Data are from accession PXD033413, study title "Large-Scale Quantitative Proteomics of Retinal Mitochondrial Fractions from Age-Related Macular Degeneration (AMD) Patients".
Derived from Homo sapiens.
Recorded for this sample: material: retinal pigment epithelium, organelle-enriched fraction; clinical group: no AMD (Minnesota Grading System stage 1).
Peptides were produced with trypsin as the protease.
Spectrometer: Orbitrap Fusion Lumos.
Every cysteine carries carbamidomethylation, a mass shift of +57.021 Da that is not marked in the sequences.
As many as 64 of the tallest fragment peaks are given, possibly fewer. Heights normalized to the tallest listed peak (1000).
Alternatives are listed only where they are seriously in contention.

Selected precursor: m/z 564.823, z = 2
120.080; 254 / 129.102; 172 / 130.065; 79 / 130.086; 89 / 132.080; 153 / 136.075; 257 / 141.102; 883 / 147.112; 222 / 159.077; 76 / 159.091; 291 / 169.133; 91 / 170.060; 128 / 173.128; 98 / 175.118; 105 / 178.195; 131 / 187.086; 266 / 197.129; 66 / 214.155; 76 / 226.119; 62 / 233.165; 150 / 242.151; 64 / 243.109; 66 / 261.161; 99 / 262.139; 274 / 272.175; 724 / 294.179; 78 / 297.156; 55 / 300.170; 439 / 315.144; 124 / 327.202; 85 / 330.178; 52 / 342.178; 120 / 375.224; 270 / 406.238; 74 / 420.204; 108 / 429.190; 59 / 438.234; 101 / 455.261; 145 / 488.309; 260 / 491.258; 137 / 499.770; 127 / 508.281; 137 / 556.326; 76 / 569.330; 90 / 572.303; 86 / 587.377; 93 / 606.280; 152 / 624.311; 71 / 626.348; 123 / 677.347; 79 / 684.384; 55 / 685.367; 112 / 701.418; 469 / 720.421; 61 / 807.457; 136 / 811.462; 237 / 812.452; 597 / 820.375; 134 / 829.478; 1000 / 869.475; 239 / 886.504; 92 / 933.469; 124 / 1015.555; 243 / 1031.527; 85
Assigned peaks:
* 147.112 = y1
* 262.139 = y2
* 375.224 = y3
* 488.309 = y4
* 587.377 = y5
* 701.418 = y6
* 829.478 = y7
* 1015.555 = y8
* 508.281 = y8++
* 300.170 = b2
* 129.102 = y1-H2O
* 130.086 = y1-NH3
* 811.462 = y7-H2O
* 812.452 = y7-NH3
* 406.238 = y7-H2O++
* 499.770 = y8-NH3++
* 624.311 = b5-NH3
* 272.175 = a2
* 243.109 = QN internal
* 315.144 = WQ internal
* 327.202 = NVL internal
* 342.178 = QNV internal
* 429.190 = WQN internal
* 455.261 = QNVL internal
* 159.091 = immonium W
Ranking:
1. LWQNVLLDK (0.99)
PTMs: none
Formula: C53H85N13O14
Bond coverage: 8 of 8
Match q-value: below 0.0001
Organism: Homo sapiens
Observed mass: 1127.631 Da